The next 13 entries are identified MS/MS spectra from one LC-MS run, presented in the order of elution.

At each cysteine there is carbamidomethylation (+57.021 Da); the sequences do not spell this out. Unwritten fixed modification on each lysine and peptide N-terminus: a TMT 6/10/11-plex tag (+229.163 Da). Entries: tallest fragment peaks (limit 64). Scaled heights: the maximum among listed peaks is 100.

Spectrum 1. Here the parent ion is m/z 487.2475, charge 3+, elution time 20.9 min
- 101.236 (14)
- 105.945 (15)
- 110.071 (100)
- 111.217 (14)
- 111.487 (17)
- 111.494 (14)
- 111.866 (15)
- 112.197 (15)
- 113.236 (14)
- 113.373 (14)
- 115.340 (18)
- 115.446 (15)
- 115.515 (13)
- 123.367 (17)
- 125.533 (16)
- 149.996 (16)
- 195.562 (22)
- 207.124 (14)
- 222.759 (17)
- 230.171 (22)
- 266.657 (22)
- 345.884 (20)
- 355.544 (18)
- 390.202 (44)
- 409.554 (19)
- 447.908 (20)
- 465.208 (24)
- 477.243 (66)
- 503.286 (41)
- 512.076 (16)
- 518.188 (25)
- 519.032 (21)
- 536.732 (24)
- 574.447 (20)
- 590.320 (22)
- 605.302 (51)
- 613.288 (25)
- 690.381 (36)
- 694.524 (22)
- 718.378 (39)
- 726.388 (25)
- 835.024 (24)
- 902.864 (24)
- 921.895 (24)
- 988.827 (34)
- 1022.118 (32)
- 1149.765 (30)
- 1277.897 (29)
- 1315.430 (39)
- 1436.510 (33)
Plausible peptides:
1) CLSQHQGTSGR (99%)
Modifications: only the fixed ones
Calculated monoisotopic mass: 1458.7201 Da
Precursor error: +0.4 ppm
Neutral mass: 1458.721 Da
Annotated peaks: 477.243 y5; 605.302 y6; 390.202 b1; 503.286 b2; 590.320 b3; 718.378 b4; 690.381 a4; 110.071 immonium H; 230.171 cleaved tag

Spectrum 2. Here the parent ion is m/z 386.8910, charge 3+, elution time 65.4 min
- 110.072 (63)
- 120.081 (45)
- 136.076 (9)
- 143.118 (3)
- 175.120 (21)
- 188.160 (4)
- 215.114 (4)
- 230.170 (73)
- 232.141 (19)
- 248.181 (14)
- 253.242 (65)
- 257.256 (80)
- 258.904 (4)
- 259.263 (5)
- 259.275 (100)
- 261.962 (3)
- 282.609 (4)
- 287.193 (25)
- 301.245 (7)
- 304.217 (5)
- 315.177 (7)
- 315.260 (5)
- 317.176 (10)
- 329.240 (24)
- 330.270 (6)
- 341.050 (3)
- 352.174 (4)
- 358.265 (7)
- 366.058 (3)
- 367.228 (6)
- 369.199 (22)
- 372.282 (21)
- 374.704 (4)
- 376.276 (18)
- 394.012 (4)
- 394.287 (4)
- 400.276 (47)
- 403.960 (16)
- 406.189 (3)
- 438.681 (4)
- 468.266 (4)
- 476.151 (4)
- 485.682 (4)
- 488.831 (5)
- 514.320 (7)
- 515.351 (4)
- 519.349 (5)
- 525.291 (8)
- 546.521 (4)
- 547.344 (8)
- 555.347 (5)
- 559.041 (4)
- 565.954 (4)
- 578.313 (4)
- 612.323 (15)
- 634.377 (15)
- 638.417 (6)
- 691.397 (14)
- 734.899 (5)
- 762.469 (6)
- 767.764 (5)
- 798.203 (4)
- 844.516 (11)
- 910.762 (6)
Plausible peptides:
1) GLFSGVHGR (99%)
Modifications: only the fixed ones
Calculated monoisotopic mass: 1157.6508 Da
Precursor error: +0.3 ppm
Neutral mass: 1157.651 Da
Annotated peaks: 175.120 y1; 232.141 y2; 369.199 y3; 468.266 y4; 525.291 y5; 612.323 y6; 287.193 b1; 400.276 b2; 547.344 b3; 634.377 b4; 691.397 b5; 215.114 y2-NH3; 352.174 y3-NH3; 372.282 a2; 519.349 a3; 110.072 immonium H; 120.081 immonium F; 230.170 cleaved tag

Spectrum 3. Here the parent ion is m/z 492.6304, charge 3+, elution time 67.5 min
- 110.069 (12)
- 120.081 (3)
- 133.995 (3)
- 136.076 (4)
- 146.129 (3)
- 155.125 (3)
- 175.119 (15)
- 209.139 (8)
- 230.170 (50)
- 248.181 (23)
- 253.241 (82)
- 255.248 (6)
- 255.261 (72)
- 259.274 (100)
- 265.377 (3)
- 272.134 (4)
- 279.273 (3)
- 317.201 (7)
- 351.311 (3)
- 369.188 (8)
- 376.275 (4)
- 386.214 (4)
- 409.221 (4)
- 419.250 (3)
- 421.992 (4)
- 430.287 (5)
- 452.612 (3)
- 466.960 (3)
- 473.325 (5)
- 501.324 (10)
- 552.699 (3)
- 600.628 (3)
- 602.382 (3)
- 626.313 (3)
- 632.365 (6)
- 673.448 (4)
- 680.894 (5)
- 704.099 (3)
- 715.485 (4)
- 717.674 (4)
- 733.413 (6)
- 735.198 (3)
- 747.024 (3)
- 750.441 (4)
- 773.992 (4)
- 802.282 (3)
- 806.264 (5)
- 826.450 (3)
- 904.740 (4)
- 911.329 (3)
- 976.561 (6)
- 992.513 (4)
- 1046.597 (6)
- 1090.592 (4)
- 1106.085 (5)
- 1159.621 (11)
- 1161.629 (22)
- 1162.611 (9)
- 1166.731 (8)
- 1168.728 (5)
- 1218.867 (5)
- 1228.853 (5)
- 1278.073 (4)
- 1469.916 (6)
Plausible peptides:
1) SLAMTKPNR (90%)
Modifications: only the fixed ones
Calculated monoisotopic mass: 1474.8696 Da
Precursor error: -0.1 ppm
Neutral mass: 1474.869 Da
Annotated peaks: 175.119 y1; 386.214 y3; 1046.597 y7; 317.201 b1; 430.287 b2; 501.324 b3; 632.365 b4; 733.413 b5; 272.134 y2-NH3; 369.188 y3-NH3; 473.325 a3; 230.170 cleaved tag

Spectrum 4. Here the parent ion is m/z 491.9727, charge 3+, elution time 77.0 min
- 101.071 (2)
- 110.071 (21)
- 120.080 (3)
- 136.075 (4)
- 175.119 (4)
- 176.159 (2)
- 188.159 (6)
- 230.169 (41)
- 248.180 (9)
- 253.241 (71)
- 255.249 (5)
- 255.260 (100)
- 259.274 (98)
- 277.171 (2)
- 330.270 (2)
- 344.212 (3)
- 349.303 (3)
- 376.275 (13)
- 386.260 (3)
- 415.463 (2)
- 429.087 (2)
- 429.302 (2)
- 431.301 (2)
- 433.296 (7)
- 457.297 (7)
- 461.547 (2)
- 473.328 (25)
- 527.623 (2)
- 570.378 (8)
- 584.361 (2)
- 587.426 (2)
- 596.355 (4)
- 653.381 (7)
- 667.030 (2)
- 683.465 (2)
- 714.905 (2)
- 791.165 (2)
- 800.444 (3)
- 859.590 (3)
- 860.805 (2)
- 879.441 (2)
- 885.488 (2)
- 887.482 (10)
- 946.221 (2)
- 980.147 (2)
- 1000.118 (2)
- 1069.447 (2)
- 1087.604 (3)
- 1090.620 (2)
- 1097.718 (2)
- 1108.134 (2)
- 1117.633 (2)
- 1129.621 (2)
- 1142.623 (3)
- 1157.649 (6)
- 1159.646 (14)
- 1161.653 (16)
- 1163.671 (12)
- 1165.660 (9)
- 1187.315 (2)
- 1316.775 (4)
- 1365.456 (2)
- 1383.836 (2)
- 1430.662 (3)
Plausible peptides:
1) KSFGYGK (90%)
Modifications: only the fixed ones
Calculated monoisotopic mass: 1472.8960 Da
Precursor error: +0.2 ppm
Neutral mass: 1472.896 Da
Annotated peaks: 376.275 y1; 433.296 y2; 596.355 y3; 653.381 y4; 800.444 y5; 887.482 y6; 587.426 b1; 120.080 immonium F; 136.075 immonium Y; 230.169 cleaved tag

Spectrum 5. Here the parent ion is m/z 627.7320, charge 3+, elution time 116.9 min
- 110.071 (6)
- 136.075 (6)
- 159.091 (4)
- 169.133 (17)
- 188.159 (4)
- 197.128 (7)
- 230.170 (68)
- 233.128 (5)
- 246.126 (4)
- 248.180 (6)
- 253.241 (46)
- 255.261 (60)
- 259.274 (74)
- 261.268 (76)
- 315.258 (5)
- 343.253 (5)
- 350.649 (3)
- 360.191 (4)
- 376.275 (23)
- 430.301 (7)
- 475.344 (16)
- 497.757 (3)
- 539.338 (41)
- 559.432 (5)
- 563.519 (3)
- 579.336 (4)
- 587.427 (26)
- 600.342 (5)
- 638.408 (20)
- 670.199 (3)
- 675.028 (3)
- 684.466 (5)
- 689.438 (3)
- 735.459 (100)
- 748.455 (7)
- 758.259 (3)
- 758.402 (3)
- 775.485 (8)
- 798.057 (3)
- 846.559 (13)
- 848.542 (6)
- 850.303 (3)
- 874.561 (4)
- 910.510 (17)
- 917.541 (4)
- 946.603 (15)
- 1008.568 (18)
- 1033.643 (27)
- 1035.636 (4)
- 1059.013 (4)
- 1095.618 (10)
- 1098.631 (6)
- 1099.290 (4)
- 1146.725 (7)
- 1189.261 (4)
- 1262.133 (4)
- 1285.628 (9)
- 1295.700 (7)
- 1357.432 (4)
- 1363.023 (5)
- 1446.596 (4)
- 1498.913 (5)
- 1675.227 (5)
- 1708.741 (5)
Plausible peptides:
1) KPVYSIPVYK (99%)
Modifications: only the fixed ones
Calculated monoisotopic mass: 1880.1744 Da
Precursor error: -0.1 ppm
Neutral mass: 1880.174 Da
Annotated peaks: 376.275 y1; 539.338 y2; 638.408 y3; 735.459 y4; 848.542 y5; 1098.631 y7; 587.427 b1; 946.603 b4; 1033.643 b5; 1146.725 b6; 559.432 a1; 360.191 PVY internal; 136.075 immonium Y; 230.170 cleaved tag

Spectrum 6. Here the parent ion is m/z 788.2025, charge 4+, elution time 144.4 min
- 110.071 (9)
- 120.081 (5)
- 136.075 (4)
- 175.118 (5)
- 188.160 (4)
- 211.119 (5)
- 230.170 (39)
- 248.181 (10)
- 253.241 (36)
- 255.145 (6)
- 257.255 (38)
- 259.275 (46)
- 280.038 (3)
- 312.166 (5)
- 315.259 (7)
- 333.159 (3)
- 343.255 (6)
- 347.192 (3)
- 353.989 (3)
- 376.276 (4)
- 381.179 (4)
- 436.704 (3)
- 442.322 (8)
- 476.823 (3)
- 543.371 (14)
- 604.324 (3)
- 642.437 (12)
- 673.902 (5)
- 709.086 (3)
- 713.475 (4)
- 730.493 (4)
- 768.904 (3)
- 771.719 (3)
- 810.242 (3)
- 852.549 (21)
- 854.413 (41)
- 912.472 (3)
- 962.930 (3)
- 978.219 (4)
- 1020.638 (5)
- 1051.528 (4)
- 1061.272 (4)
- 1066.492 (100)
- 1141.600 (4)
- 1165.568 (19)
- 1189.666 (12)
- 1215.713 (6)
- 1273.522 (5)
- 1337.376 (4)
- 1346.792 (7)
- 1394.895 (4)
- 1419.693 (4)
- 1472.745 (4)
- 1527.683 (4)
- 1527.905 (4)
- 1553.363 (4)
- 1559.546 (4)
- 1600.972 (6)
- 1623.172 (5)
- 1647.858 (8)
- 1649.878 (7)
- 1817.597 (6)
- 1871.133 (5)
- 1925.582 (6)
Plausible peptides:
1) IVTVARPAPPDAPIKVPDYSGFAGPR (90%)
Modifications: only the fixed ones
Calculated monoisotopic mass: 3148.7803 Da
Precursor error: +0.2 ppm
Neutral mass: 3148.781 Da
Annotated peaks: 175.118 y1; 604.324 y6; 854.413 y8; 1066.492 y10; 1165.568 y11; 343.255 b1; 442.322 b2; 543.371 b3; 642.437 b4; 713.475 b5; 1346.792 b11; 673.902 b11++; 255.145 y2-NH3; 312.166 y3-NH3; 852.549 b6-NH3; 1020.638 b8-NH3; 315.259 a1; 381.179 APPD internal; 120.081 immonium F; 136.075 immonium Y; 230.170 cleaved tag

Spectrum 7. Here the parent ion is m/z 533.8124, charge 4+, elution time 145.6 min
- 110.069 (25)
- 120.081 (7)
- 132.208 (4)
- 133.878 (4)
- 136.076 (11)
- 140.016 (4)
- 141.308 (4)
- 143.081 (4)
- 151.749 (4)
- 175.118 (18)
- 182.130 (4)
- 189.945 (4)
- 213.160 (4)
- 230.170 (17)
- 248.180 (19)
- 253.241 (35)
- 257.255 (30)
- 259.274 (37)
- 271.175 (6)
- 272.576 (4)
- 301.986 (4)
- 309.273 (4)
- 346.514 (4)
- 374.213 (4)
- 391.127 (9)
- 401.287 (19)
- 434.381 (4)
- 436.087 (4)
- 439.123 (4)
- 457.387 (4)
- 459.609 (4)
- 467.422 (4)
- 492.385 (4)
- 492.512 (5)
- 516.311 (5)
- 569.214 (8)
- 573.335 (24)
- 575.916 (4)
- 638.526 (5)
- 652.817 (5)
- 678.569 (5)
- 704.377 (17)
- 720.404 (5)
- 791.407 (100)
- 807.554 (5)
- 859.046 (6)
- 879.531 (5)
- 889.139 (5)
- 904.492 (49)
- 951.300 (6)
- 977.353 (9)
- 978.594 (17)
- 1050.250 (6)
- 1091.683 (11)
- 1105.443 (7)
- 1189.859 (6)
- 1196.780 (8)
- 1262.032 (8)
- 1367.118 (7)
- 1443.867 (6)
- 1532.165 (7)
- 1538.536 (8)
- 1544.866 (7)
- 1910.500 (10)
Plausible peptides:
1) YKEVIHLSMGDILR (99%)
Modifications: only the fixed ones
Calculated monoisotopic mass: 2131.2229 Da
Precursor error: -1.1 ppm
Neutral mass: 2131.220 Da
Annotated peaks: 175.118 y1; 401.287 y3; 516.311 y4; 573.335 y5; 704.377 y6; 791.407 y7; 904.492 y8; 879.531 b3; 978.594 b4; 1091.683 b5; 271.175 y2-NH3; 213.160 VI internal; 391.127 SMGD internal; 110.069 immonium H; 136.076 immonium Y; 230.170 cleaved tag

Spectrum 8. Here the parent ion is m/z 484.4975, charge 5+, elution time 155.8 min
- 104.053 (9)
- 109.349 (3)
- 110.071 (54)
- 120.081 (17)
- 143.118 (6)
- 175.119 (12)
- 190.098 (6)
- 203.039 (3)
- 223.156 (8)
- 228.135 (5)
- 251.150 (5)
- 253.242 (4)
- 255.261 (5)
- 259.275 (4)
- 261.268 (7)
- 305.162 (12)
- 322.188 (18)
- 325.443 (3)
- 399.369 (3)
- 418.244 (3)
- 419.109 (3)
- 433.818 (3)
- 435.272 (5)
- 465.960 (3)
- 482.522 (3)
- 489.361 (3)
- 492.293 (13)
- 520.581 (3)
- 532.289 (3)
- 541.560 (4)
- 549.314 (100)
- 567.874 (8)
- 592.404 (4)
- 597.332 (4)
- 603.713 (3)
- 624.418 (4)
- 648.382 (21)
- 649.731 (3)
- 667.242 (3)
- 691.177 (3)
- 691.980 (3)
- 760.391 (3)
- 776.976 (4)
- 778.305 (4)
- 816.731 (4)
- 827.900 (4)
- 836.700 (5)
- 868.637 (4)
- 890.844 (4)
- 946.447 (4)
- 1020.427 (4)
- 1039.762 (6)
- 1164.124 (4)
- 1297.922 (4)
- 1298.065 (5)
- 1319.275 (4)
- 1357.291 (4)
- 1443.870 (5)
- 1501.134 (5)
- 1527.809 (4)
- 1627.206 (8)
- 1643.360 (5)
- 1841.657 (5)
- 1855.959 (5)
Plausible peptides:
1) IKPTHVIHLAAMVGGLFR (90%)
Modifications: only the fixed ones
Calculated monoisotopic mass: 2417.4499 Da
Precursor error: +0.5 ppm
Neutral mass: 2417.451 Da
Annotated peaks: 175.119 y1; 322.188 y2; 435.272 y3; 492.293 y4; 549.314 y5; 648.382 y6; 567.874 b6++; 624.418 b7++; 305.162 y2-NH3; 418.244 y3-NH3; 532.289 y5-NH3; 223.156 IH-CO internal; 228.135 GGL internal; 251.150 IH internal; 104.053 immonium M; 110.071 immonium H; 120.081 immonium F

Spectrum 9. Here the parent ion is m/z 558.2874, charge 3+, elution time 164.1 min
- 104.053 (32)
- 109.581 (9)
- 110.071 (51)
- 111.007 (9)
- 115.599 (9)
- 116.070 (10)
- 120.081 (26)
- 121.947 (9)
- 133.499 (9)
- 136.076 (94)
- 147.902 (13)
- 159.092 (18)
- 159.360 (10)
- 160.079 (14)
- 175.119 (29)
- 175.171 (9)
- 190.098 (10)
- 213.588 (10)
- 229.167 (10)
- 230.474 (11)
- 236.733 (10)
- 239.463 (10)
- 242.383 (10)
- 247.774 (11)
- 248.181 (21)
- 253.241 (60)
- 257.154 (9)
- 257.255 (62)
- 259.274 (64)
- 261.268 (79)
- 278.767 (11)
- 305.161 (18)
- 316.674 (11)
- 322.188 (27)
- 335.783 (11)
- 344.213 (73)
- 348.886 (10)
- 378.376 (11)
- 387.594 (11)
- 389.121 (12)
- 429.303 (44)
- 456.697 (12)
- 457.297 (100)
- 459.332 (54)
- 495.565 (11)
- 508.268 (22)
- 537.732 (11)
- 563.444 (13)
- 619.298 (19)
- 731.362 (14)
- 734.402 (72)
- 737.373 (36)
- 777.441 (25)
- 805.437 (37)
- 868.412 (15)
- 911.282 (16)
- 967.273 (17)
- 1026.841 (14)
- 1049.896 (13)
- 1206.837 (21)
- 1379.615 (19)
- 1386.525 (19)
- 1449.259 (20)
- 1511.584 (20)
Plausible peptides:
1) NIYGGAMTQWFR (99%)
Modifications: only the fixed ones
Calculated monoisotopic mass: 1671.8394 Da
Precursor error: +0.6 ppm
Neutral mass: 1671.840 Da
Annotated peaks: 175.119 y1; 322.188 y2; 508.268 y3; 737.373 y5; 868.412 y6; 344.213 b1; 457.297 b2; 734.402 b5; 805.437 b6; 305.161 y2-NH3; 619.298 y4-NH3; 429.303 a2; 777.441 a6; 104.053 immonium M; 120.081 immonium F; 136.076 immonium Y; 159.092 immonium W

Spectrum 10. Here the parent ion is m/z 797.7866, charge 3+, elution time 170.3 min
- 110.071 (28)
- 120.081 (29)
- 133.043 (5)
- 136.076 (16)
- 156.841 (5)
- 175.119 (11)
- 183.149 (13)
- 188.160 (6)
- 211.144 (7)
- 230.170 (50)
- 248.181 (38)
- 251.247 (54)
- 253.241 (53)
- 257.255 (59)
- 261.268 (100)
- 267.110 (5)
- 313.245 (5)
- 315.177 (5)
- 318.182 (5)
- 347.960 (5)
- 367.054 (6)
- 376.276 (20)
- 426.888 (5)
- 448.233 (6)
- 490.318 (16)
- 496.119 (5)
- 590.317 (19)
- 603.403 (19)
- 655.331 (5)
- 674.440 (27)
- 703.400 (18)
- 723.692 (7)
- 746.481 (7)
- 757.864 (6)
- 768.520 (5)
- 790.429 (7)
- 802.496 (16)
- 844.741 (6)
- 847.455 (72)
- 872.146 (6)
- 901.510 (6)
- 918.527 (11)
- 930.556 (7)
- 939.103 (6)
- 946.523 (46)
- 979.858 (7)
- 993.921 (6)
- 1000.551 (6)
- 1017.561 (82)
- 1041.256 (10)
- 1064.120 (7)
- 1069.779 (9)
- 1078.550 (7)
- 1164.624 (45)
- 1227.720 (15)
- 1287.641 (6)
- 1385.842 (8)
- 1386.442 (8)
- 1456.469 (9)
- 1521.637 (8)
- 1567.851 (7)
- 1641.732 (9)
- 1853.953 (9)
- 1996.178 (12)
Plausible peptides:
1) MQTISGVAFPISQQALNK (99%)
Modifications: only the fixed ones
Calculated monoisotopic mass: 2390.3397 Da
Precursor error: -0.7 ppm
Neutral mass: 2390.338 Da
Annotated peaks: 376.276 y1; 490.318 y2; 603.403 y3; 674.440 y4; 802.496 y5; 930.556 y6; 1227.720 y9; 590.317 b3; 703.400 b4; 790.429 b5; 847.455 b6; 946.523 b7; 1017.561 b8; 1164.624 b9; 918.527 a7; 183.149 PI-CO internal; 211.144 PI internal; 318.182 VAF internal; 120.081 immonium F; 230.170 cleaved tag

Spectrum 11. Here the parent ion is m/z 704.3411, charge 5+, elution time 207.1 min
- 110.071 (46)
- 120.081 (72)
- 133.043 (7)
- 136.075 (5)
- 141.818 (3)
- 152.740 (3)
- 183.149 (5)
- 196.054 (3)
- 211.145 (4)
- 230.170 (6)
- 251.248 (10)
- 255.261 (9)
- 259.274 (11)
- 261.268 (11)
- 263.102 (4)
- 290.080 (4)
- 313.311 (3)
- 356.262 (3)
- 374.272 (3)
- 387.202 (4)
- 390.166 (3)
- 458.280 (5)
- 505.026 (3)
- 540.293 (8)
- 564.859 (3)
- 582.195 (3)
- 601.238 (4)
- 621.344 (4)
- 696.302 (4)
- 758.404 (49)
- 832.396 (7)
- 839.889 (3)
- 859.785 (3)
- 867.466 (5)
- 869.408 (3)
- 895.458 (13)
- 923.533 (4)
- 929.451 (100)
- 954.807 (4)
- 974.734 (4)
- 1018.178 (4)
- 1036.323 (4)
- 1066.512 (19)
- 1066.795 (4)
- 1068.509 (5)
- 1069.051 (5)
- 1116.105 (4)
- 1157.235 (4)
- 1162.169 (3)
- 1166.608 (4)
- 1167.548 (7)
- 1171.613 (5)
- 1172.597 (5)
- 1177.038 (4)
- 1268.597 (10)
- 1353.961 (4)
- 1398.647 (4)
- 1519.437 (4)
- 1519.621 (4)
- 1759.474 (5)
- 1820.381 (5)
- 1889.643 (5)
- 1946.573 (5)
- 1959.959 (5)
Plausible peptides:
1) LDYHHYLPLFFDGLCETTHPYEFFAR (90%)
Modifications: only the fixed ones
Calculated monoisotopic mass: 3516.6804 Da
Precursor error: -3.2 ppm
Neutral mass: 3516.669 Da
Annotated peaks: 540.293 y4; 832.396 y6; 929.451 y7; 1066.512 y8; 1167.548 y9; 1268.597 y10; 458.280 b2; 621.344 b3; 758.404 b4; 895.458 b5; 1171.613 b7; 867.466 a5; 183.149 LP-CO internal; 211.145 LP internal; 263.102 FD internal; 290.080 CE internal; 390.166 PYE internal; 110.071 immonium H; 120.081 immonium F; 133.043 immonium C(cam); 136.075 immonium Y; 230.170 cleaved tag

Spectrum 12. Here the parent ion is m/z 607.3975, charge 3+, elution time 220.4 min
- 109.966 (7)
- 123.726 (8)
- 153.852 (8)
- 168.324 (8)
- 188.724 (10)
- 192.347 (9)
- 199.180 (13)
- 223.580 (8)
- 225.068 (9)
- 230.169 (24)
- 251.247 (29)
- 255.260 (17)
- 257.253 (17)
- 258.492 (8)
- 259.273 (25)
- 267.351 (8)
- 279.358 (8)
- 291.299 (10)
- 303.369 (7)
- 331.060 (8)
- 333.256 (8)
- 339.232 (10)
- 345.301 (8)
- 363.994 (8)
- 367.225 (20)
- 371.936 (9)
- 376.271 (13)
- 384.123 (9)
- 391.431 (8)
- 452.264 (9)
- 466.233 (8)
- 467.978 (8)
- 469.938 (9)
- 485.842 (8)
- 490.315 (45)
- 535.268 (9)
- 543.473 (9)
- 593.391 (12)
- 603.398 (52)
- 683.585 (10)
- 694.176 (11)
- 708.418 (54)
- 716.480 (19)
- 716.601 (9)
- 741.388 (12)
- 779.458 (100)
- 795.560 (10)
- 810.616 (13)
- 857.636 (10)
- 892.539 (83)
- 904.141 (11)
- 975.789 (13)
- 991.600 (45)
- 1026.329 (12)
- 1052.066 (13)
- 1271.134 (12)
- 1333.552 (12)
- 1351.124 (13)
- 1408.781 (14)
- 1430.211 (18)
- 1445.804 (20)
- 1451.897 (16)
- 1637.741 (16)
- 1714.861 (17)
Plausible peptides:
1) HLLDALVLLINK (99%)
Modifications: only the fixed ones
Calculated monoisotopic mass: 1819.1701 Da
Precursor error: +0.3 ppm
Neutral mass: 1819.171 Da
Annotated peaks: 376.271 y1; 490.315 y2; 603.398 y3; 716.480 y4; 367.225 b1; 593.391 b3; 708.418 b4; 779.458 b5; 892.539 b6; 991.600 b7; 339.232 a1; 230.169 cleaved tag

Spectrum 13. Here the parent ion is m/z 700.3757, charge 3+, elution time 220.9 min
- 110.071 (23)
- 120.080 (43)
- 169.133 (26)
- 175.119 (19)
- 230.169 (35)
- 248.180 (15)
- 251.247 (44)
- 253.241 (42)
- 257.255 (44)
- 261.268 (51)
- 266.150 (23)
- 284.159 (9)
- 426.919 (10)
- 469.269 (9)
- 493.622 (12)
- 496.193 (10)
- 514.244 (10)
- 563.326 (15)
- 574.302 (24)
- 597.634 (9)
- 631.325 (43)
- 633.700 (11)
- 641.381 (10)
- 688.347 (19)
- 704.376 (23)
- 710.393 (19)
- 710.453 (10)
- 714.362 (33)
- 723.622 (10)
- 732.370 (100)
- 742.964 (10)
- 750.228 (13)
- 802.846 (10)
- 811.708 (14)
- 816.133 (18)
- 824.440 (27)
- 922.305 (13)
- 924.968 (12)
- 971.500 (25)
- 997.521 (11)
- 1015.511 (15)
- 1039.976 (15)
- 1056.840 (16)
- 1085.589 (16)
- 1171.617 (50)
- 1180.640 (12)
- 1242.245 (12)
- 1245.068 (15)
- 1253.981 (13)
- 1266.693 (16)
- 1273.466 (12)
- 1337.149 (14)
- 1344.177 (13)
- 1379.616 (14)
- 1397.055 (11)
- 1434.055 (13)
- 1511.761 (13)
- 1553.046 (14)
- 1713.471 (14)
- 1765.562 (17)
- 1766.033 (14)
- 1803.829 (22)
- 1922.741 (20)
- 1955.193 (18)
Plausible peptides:
1) QTDGTPVSLFNFFIQR (99%)
Modifications: only the fixed ones
Calculated monoisotopic mass: 2098.1050 Da
Precursor error: +0.1 ppm
Neutral mass: 2098.105 Da
Annotated peaks: 175.119 y1; 563.326 y4; 710.393 y5; 824.440 y6; 971.500 y7; 1171.617 y9; 574.302 b3; 631.325 b4; 732.370 b5; 1015.511 b8; 714.362 b5-H2O; 997.521 b8-H2O; 704.376 a5; 266.150 PVS-H2O internal; 284.159 PVS internal; 120.080 immonium F; 230.169 cleaved tag

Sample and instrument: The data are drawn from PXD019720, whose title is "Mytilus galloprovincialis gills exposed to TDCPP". Source species: Mytilus galloprovincialis. The sample: run type: fraction series; material: gills; mixed conditions: control, solvent control (acetone) and TDCPP 10 µg/L at 7 and 28 days; extract: high pH reversed-phase peptide fraction; fraction: fraction 8. The proteins underwent trypsin digestion. Note that the instrument was LTQ Orbitrap Elite.